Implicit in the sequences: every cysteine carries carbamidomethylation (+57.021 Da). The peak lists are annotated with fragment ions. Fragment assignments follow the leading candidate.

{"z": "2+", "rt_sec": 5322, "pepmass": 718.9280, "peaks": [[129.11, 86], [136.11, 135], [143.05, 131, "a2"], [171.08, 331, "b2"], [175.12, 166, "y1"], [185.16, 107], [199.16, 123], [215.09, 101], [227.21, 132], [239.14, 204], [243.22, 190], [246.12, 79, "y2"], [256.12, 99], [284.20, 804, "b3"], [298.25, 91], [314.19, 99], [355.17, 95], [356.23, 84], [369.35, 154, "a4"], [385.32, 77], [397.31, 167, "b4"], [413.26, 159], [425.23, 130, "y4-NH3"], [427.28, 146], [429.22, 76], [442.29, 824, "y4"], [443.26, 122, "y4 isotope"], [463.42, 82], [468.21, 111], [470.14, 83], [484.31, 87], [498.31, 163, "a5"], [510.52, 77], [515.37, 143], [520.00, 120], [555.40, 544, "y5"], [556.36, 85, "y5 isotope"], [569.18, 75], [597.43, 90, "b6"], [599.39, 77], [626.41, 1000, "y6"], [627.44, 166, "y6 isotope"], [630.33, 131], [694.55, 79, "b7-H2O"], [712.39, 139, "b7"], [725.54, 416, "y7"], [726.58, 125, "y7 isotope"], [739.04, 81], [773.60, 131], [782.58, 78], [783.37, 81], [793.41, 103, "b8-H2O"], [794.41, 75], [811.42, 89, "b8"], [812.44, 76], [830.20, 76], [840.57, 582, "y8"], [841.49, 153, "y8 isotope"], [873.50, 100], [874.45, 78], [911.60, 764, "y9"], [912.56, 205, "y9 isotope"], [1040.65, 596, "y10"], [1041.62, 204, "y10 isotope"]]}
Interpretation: VALLEADVALPVAR (confident, 99%)
PTMs: none
Theoretical neutral mass: 1435.8399 Da
Intensity explained: 69%
Bond coverage: 11 of 13
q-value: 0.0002
From protein: Signal recognition particle protein (ffh, A0ABU5LNY2)
Location: 36-49
Residues the ladder does not order: V1-A2, P11-V12

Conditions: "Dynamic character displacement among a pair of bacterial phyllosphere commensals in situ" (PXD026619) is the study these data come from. Organisms in this study: Rhizobium sp. Leaf68 and Sphingomonas sp. Leaf257. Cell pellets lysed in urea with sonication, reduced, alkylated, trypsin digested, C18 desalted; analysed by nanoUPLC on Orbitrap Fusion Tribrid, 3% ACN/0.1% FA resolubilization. Digestion of the proteins employed trypsin. Tandem mass spectra were obtained on Orbitrap Fusion by means of HCD fragmentation. Fragment masses are of low resolution, good to about 0.5 m/z.